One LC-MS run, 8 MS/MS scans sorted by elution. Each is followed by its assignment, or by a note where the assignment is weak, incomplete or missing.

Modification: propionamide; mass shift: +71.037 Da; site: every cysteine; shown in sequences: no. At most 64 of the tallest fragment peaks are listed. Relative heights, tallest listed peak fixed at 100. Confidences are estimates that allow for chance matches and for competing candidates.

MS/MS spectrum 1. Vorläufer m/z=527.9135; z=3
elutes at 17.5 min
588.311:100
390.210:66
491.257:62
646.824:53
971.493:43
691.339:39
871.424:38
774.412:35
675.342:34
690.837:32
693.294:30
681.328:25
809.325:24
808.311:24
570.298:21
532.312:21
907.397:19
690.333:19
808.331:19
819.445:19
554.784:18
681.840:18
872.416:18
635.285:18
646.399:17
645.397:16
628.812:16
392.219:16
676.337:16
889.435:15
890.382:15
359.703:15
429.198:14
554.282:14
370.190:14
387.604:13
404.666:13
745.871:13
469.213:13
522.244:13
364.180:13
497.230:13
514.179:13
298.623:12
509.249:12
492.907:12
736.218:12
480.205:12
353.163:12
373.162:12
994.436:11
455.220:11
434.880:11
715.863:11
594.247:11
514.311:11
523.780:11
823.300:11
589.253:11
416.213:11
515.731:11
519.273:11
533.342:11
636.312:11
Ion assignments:
390.21 y3 +SQR
491.26 y4 +T
588.31 y5 +P
675.34 y6 +S
774.41 y7 +V
871.42 y8 +D[Dehydrated]
554.28 y10++ +HV
646.82 y12++ +GQ
690.33 y13++ +S
808.33 b8
404.67 b8++
907.40 b9 +V
994.44 b10 +S
570.30 y5-H2O
681.33 y13-H2O++
693.29 b7-H2O
522.24 p-NH3+++
554.78 y10++ isotope
690.84 y13++ isotope
691.34 y13++ 2nd isotope
Hits:
- DSSGQHVD[Dehydrated]VSPTSQR | 0.85
Calculated monoisotopic mass: 1580.7179 Da
Source protein: Aconitate hydratase, mitochondrial (ACO2, Q99798)
Protein positions: 550-564
Organism: Homo sapiens
Order taken from the database: D1-S2, G4-Q5, H6-V7, S13-R15

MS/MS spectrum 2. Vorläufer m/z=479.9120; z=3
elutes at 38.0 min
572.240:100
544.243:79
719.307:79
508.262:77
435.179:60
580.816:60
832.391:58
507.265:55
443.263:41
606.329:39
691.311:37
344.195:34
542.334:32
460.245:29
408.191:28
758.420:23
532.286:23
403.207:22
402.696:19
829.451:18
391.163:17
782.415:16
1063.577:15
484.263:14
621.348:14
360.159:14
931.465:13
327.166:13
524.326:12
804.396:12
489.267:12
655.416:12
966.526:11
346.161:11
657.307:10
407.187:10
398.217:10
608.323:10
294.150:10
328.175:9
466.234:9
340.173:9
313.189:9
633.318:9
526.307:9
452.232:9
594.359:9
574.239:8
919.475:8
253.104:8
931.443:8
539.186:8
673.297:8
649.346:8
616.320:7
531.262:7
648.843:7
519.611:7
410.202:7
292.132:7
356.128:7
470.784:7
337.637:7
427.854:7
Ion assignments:
294.15 y2 +M[Oxidation]K
408.19 y3 +N
507.27 y4 +V
606.33 y5 +V
435.18 b3 +[Glu->pyro-Glu]-EWH
572.24 b4 +H
719.31 b5 +F
360.16 b5++
832.39 b6 +L
931.47 b7 +V
466.23 b7++
344.20 y3-CH4SO
391.16 y3-NH3
443.26 y4-CH4SO
542.33 y5-CH4SO
655.42 y6-CH4SO
407.19 a3
544.24 a4
691.31 a5
804.40 a6
313.19 internal VVN
Hits:
- [Glu->pyro-Glu]-EWHHFLVVNM[Oxidation]K | 0.70

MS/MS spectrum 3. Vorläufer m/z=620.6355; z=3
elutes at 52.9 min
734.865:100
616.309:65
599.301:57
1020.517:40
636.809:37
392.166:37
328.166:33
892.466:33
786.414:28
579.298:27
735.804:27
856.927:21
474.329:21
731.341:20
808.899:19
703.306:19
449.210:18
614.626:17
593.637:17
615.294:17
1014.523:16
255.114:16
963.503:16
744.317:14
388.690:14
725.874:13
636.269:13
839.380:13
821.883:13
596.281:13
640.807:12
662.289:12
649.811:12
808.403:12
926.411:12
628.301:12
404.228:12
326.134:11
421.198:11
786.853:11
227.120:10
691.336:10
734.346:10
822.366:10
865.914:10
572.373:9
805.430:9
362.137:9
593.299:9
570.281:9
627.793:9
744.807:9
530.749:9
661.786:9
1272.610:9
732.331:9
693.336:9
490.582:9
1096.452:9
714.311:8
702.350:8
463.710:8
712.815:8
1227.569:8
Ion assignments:
474.33 y4
805.43 y7 +SED
892.47 y8 +S
963.50 y9 +A
1020.52 y10 +G
579.30 y11++ +H
1272.61 y12 +N[Deamidated]
636.81 y12++
734.87 y14++ +PV
808.40 y15++ +F
856.93 y16++ +P
392.17 b3 +M[Oxidation]PF
703.31 b6 +PVN[Deamidated]
636.27 b12++
744.32 b14++ +DT
627.79 y12-H2O++
628.30 y12-NH3++
725.87 y14-H2O++
328.17 b3-CH4SO
570.28 b5-H2O
822.37 b7-H2O
735.80 b14-NH3++
599.30 p-CH4SO+++
614.63 p-H2O+++
693.34 internal PFPVN[Deamidated]H
808.90 y15++ isotope
Hits:
- M[Oxidation]PFPVN[Deamidated]HGASSEDTLLK | 0.99
Calculated monoisotopic mass: 1858.8771 Da
Source protein: Ubiquitin carboxyl-terminal hydrolase isozyme L1 (UCHL1, P09936)
Protein positions: 179-195
Organism: Homo sapiens
Order taken from the database: P4-V5, S11-E12, L15-K17

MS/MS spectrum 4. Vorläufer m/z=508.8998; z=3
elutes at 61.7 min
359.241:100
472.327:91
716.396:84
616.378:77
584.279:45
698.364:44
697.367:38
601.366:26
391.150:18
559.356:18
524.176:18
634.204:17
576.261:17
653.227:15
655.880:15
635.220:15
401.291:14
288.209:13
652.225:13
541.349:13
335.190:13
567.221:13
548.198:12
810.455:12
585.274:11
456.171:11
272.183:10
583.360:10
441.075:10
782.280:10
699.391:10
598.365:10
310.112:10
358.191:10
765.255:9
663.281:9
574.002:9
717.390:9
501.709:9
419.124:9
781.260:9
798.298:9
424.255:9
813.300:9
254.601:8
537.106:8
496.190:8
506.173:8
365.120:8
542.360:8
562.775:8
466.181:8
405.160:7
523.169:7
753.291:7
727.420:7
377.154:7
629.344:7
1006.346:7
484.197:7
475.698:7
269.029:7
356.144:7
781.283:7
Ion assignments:
288.21 y2 +LR
359.24 y3 +A
472.33 y4 +I
559.36 y5 +S
616.38 y6 +G
523.17 b4
652.23 b5 +E
781.26 b6 +E
541.35 y5-H2O
598.37 y6-H2O
727.42 y7-NH3
634.20 b5-H2O
Hits:
- ENLLEEQGSIALR and an iron(III) ion in place of three protons (+52.911 Da), position not fixed by the fragments | 0.90
Source protein: Spectrin alpha chain, non-erythrocytic 1 (SPTAN1, Q13813)
Protein positions: 1033-1045
Organism: Homo sapiens

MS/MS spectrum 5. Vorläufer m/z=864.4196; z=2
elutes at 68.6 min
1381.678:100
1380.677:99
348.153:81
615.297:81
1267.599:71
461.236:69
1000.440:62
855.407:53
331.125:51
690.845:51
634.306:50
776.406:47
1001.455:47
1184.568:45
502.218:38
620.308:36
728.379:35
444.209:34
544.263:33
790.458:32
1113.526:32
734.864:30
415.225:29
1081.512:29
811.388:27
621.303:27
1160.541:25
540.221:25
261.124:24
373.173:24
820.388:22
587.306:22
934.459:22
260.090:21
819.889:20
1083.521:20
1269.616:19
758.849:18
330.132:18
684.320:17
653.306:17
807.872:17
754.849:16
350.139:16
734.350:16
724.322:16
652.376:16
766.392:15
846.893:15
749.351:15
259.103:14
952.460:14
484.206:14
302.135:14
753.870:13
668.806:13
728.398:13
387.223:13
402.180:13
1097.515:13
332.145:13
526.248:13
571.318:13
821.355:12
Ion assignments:
261.12 y3 +GNA
348.15 y4 +S
461.24 y5 +I
1000.44 y9
1113.53 y10 +I
1184.57 y11 +A
807.87 y15++
415.23 b4
544.26 b5 +E
615.30 b6 +A
728.38 b7 +I
952.46 b9 +SH
1081.51 b10 +E
1267.60 b11 +W
634.31 b11++
1380.68 b12 +I
690.85 b12++
734.35 b13++ +S
819.89 b15++ +GN
331.13 y4-NH3
444.21 y5-NH3
526.25 b5-H2O
934.46 b9-H2O
753.87 b14-H2O++
811.39 b15-NH3++
387.22 a4
587.31 a6
855.41 p-H2O++
259.10 internal SGN
302.14 internal TAE
540.22 internal SHEW
820.39 b15++ isotope
1381.68 b12 isotope
Hits:
- ITAEEAISHEWISGNA | 0.99
Calculated monoisotopic mass: 1726.8162 Da
Source protein: CaM kinase-like vesicle-associated protein (CAMKV, Q8NCB2)
Protein positions: 275-290
Organism: Homo sapiens
Specificity: one end was not made by the enzyme
Order taken from the database: T2-E4, S8-H9, G14-N15

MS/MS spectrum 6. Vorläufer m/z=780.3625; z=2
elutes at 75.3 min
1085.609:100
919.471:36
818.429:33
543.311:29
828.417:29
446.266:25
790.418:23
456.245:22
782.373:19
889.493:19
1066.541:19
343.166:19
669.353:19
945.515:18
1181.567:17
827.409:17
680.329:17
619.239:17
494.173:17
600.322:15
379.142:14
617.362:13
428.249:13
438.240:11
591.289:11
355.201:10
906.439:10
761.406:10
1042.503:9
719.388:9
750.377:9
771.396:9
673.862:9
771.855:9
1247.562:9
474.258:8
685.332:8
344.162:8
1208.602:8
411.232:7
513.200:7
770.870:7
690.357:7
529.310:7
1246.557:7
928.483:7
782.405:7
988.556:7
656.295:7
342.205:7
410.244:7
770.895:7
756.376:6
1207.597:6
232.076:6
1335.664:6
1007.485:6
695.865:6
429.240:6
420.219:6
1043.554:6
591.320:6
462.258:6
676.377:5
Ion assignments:
462.26 y4
591.29 y5 +E
690.36 y6 +V
761.41 y7 +A
818.43 y8 +G
919.47 y9 +T
1066.54 y10 +F
1181.57 y11 +D
232.08 b2 +CG
379.14 b3 +F
494.17 b4 +D
771.86 p-NH3++
Hits:
- CGFDFTGAVEDISK | 0.99
Calculated monoisotopic mass: 1558.6974 Da
Source protein: Aspartate aminotransferase, mitochondrial (GOT2, P00505)
Protein positions: 187-200
Organism: Homo sapiens
Specificity: one end was not made by the enzyme
Order taken from the database: C1-G2, D11-K14

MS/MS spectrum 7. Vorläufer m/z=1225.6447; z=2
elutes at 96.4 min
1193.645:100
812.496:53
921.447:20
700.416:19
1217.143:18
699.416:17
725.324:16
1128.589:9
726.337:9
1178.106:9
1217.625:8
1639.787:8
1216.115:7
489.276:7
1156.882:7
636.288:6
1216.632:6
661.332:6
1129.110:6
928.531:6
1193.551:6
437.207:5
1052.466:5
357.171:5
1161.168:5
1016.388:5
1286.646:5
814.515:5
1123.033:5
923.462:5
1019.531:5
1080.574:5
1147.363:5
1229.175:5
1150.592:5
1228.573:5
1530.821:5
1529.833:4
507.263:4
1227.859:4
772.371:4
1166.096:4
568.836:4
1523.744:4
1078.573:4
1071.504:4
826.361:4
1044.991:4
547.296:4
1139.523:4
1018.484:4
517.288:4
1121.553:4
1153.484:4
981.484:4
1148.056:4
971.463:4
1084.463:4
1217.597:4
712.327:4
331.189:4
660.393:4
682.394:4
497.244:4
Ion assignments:
489.28 y4
699.42 y6 +PI
812.50 y7 +I
1529.83 y14
1128.59 y22++
507.26 b6
725.32 b8 +M[Oxidation]A
921.45 b10 +PV
1018.48 b11 +P
1523.74 b16
682.39 y6-NH3
636.29 b7-H2O
661.33 b8-CH4SO
1193.65 p-CH4SO++
1216.63 p-H2O++
1217.14 p-NH3++
Hits:
- PPTGPGM[Oxidation]APVPTGVFTDIPISNIR | 0.55
- PPTGP[Oxidation]GMAPVPTGVFTDIPISNIR | 0.30
Localization is not certain.
Source protein: Dihydrolipoyllysine-residue acetyltransferase component of pyruvate dehydrogenase complex, mitochondrial (DLAT, P10515)
Protein positions: 406-429
Organism: Homo sapiens

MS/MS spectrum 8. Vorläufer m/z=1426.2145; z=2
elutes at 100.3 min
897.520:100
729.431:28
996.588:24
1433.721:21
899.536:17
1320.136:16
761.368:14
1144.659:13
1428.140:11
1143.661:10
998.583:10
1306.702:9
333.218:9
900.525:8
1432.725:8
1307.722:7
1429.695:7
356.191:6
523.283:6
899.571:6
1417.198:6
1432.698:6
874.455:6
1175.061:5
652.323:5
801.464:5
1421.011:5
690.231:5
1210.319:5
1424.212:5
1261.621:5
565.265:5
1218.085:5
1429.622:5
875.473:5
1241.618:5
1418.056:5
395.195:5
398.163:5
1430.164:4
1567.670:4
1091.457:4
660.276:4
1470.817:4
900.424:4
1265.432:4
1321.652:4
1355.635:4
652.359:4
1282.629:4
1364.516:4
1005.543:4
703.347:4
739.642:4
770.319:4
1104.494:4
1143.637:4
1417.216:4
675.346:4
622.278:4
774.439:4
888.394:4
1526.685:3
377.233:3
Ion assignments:
333.22 y3 +SVK
729.43 y6 +PWL
897.52 y8 +PA
996.59 y9 +V
1143.66 y10 +F
761.37 b8
874.46 b9 +L
1417.20 p-NH3++
1144.66 y10 isotope
Hits:
- IVSSASTDLQDYTYYFVPAPWLSVK picked at isotope +1 | 0.50
- IVSSASTDLQ[Deamidated]DYTYYFVPAPWLSVK | 0.35
The extra dalton could be deamidation or an isotope peak.
Source protein: AP-2 complex subunit alpha-1 (AP2A1, O95782)
Protein positions: 236-260
Organism: Homo sapiens

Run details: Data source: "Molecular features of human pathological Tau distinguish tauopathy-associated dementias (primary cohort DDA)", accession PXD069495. Origin (species): Homo sapiens. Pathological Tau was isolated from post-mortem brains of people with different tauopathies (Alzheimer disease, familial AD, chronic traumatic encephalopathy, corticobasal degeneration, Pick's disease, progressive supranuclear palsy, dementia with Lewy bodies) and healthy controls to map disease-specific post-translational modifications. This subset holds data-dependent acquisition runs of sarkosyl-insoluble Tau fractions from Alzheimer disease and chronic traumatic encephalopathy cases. Conditions of this sample: material: cerebral cortex; clinical group: chronic traumatic encephalopathy; extract: sarkosyl-insoluble fraction. Proteolysis was carried out with trypsin. Recorded on timsTOF Pro.